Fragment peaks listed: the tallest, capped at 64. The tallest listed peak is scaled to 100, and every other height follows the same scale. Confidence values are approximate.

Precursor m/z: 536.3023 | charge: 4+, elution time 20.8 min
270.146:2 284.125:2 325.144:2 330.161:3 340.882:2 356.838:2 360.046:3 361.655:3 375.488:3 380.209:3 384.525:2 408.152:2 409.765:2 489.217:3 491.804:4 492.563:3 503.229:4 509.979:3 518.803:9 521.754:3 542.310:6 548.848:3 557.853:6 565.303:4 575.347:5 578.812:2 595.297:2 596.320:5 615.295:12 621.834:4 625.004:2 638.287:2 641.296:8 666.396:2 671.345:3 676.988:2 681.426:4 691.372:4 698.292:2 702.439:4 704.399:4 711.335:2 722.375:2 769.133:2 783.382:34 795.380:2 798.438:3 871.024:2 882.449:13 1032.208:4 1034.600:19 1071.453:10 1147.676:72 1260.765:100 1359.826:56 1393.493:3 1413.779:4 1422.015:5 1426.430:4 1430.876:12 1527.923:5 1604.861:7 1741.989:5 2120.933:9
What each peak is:
m/z 409.765: y6++
m/z 1034.600: y8
m/z 1147.676: y9
m/z 1260.765: y10
m/z 1359.826: y11
m/z 1430.876: y12
m/z 1527.923: y13
m/z 509.979: y13+++
m/z 615.295: b5
m/z 783.382: b7
m/z 882.449: b8
m/z 702.439: y5-NH3
m/z 284.125: int. DPA
m/z 330.161: int. ISE
Call: LKEEDPAVLISEVLRRKF, probability 0.90
Elemental formula: C97H164N26O28 | Theoretical neutral mass: 2141.2208 Da | Mass error: -19.0 ppm | Backbone bonds with an ion: 7 of 17 | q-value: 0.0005 | Protein: Mitochondrial fission regulator 1-like (Mtfr1l, Q5XII9) | Protein positions: 260-277 | Observed mass: 2141.180 Da | Order taken from the database: L1-D5, S11-E12, V13-F18

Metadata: organism=Rattus norvegicus. Recorded for this sample: material: striatal slice releasate; extract: C18 microbead capture. Protease: none. Recorded on timsTOF Pro 2.